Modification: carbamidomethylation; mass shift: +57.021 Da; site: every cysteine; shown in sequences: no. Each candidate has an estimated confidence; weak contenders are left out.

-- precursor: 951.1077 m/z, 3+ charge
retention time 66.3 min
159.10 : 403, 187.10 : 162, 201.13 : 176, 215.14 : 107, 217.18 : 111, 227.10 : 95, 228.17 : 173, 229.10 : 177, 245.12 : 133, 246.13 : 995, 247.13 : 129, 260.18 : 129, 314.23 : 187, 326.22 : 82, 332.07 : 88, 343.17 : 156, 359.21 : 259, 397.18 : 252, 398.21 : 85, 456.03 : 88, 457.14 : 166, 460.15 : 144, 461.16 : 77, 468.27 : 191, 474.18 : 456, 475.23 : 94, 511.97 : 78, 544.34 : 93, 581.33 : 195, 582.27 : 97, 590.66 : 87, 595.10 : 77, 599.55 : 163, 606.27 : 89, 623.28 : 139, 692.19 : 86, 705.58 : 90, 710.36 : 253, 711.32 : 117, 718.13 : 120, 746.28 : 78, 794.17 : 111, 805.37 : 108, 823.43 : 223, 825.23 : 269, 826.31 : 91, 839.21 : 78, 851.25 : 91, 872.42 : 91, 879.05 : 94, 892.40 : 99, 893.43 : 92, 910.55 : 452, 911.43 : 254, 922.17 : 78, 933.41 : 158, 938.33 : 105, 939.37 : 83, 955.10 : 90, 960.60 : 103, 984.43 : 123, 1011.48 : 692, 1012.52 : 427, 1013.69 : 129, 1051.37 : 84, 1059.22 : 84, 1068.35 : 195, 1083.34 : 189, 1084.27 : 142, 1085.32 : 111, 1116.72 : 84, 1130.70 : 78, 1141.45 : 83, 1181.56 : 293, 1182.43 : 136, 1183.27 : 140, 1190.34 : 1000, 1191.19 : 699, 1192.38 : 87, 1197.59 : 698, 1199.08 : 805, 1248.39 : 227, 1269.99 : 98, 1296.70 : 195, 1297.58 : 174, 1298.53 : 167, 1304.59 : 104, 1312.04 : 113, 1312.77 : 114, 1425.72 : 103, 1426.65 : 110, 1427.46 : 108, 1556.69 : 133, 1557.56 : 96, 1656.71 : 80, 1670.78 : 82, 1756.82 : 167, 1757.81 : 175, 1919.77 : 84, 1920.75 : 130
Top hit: M(ox)N(-nh3)LDPFSQYSDEEVWTSLELAHLK - fairly high, 90%
Mass error: -1.6 ppm; Explained intensity: 38%; Backbone bonds with an ion: 16 of 23; Neutral mass: 2850.301 Da; Stretches of unproven order: M1-N2, L3-D4, F6-Q8, S10-E12, L23-K24
What each peak is: 159.10 imm(W); 245.12 b2; 260.18 y2; 397.18 y3; 398.21 y3 iso1; 456.03 b4-17 or y8^2; 468.27 y4; 581.33 y5; 582.27 y5 iso1; 710.36 y6; 711.32 y6 iso1; 823.43 y7; 879.05 y15^2; 910.55 y8; 911.43 y8 iso1; 960.60 y16^2; 1011.48 y9; 1012.52 y9 iso1; 1141.45 y19^2; 1190.34 y20^2; 1197.59 y10; 1296.70 y11; 1297.58 y11 iso1; 1304.59 y22^2; 1425.72 y12; 1756.82 y15; 1757.81 y15 iso1; 1919.77 y16

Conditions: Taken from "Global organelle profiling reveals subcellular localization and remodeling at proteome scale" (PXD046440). Species listed for the study: Homo sapiens and Human coronavirus OC43. The sample: strain: HEK293; material: cells. The proteins had been digested by trypsin. The mass spectrometer used was Orbitrap Fusion Lumos, with HCD as the fragmentation method. MS2 resolution: low (0.5 m/z tolerance).